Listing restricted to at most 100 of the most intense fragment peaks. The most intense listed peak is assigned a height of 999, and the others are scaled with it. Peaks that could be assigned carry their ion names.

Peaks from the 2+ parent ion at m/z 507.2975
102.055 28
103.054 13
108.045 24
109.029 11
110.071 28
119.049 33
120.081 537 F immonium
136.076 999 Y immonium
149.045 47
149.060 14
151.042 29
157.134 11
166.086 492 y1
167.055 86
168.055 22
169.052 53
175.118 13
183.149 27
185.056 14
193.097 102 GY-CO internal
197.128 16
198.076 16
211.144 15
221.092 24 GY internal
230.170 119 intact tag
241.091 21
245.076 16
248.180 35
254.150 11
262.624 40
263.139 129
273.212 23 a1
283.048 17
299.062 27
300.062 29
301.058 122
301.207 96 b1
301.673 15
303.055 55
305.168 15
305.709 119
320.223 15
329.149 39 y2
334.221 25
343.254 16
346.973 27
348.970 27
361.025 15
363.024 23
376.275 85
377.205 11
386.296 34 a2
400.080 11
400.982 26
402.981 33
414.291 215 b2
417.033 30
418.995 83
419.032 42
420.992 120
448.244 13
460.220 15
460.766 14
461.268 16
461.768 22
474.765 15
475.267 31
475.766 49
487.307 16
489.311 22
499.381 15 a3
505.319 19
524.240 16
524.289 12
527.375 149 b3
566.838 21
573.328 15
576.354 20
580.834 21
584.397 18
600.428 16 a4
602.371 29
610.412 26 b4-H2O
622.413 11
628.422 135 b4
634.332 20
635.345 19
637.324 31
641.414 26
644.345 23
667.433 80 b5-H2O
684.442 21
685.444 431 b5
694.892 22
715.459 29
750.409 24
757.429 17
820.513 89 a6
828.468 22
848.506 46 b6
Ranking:
  [TMT6plex]-AILTGYF - 0.95
Explained intensity: 61%
Bonds covered: 6 of 6
Protein match: Glycolate oxidase iron-sulfur subunit (DQK91_10495, A0A6P1ZFR7)
Species: Oceanidesulfovibrio marinus
Residues the ladder does not order: none

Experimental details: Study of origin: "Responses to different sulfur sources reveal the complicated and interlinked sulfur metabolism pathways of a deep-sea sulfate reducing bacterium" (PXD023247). The sample was obtained from Oceanidesulfovibrio marinus. Sample conditions: run type: fraction series; strain: CS1; material: cells. Proteins were proteolysed with trypsin. The instrument in this experiment was Q Exactive Plus; ions were fragmented by HCD.